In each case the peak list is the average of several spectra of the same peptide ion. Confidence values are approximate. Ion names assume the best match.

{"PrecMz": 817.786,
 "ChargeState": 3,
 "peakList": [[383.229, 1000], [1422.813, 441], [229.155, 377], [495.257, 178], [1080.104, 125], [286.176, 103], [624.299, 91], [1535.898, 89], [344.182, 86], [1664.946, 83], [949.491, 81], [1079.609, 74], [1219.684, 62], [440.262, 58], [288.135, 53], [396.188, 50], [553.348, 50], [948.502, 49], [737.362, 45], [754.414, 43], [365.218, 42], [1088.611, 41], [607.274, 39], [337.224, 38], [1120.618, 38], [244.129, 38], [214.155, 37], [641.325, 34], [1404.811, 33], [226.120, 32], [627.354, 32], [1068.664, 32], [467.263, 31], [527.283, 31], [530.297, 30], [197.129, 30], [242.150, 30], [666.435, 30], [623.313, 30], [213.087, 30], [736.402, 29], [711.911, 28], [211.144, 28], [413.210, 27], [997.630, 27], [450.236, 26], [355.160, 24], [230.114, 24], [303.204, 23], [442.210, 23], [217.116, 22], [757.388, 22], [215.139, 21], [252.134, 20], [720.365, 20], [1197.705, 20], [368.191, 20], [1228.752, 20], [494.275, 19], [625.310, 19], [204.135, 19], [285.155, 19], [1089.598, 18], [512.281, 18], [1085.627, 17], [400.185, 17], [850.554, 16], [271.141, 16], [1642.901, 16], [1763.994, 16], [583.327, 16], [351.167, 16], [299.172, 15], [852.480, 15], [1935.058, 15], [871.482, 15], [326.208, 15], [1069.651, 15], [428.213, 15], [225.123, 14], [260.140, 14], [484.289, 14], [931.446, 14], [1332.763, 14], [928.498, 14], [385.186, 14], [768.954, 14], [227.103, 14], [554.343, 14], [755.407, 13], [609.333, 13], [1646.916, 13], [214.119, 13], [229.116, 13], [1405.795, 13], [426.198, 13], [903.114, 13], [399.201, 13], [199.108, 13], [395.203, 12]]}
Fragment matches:
* 1422.813 = y(13)
* 1080.104 = y(20)-NH3^2
* 286.176 = y(3)-NH3
* 1535.898 = y(14)
* 1664.946 = y(15)
* 1079.609 = y(20)-H2O^2
* 440.262 = y(4)
* 553.348 = y(5)
* 1088.611 = y(20)^2
* 1404.811 = y(13)-H2O
* 1068.664 = y(10)
* 666.435 = y(6)
* 711.911 = y(13)^2
* 413.210 = QIGN internal
* 997.630 = y(9)
* 355.160 = PQE internal
* 303.204 = y(3)
* 1197.705 = y(11)
* 204.135 = y(2)
* 285.155 = IGN internal
* 400.185 = GNVE internal
* 850.554 = y(8)
* 271.141 = GNV internal
* 1763.994 = y(16)
* 299.172 = QIG internal
* 1935.058 = y(18)
* 1069.651 = y(10) 13C
* 554.343 = y(5) 13C
* 1646.916 = y(15)-H2O
* 1405.795 = y(13)-NH3
* 426.198 = PQEA internal
ID: M[+15.9949]KQIGNVELPQEAFLAILHVGK 0.99
Mods: oxidation on M1
Elemental formula: C111H183N29O31S
Calculated mass: 2450.3356 Da
Intensity explained: 31%
Cleavages seen: 15 of 21
Protein match: Elongation factor 4 (lepA, P60785)
Taxon: Escherichia coli
Residues whose order the peaks leave open: M1-K2, Q3-I4, G5-N6, P10-Q11, L15-A16, G21-K22

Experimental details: Biological source: Escherichia coli. The peptide ions were fragmented by HCD.